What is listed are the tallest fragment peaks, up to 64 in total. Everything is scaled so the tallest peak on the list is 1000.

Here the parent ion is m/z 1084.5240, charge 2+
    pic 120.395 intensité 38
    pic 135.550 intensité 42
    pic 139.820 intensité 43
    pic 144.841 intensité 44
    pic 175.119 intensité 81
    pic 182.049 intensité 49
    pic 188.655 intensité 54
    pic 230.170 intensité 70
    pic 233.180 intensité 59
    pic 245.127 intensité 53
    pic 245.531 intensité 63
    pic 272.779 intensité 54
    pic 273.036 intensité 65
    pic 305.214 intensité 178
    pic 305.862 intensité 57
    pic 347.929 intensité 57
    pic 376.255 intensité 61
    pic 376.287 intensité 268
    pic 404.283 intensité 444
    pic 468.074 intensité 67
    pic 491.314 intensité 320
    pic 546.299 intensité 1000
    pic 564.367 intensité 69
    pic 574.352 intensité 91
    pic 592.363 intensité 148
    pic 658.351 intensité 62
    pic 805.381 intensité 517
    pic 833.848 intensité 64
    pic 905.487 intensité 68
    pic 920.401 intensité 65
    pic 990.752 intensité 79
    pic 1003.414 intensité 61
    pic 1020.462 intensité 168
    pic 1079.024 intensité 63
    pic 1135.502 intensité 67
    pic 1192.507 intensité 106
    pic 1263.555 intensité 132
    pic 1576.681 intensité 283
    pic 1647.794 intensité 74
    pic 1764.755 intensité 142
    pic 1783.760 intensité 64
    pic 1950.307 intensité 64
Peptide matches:
* [+304.2071]-VSTPSEAGSQDSGDGAVGSR (prob. 99%)
Elemental formula: C80[13C]7H143N25[15N]2O37; Mass error: +1.0 ppm; Share of listed intensity explained: 73%; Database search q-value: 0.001; Protein: Cytoplasmic dynein 1 intermediate chain 2 (Dync1i2, O88487); Location: 87-106; Taxon: Mus musculus; Neutral mass: 2167.033 Da; Cleavage: one end was not made by the enzyme; Order taken from the database: P4-E6, S9-Q10, S12-D14, G15-S19
Ion assignments: y1 175.119, y2-NH3 245.127, intact tag 305.214, a1 376.287, b1 404.283, b2 491.314, y6 546.299, a3 564.367, b3-H2O 574.352, b3 592.363, y9 805.381, b6 905.487, y10 920.401, y12 1135.502, y13 1192.507, y14 1263.555, y17 1576.681, y19 1764.755

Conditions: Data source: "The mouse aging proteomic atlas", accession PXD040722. This one is from Mus musculus. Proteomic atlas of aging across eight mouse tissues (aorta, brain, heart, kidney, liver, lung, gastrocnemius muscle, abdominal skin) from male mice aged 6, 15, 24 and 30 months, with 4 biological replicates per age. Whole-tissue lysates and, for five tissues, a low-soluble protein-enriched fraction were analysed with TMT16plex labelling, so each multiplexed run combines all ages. The proteins were cleaved with trypsin. The mass spectrometer was Orbitrap Fusion Lumos.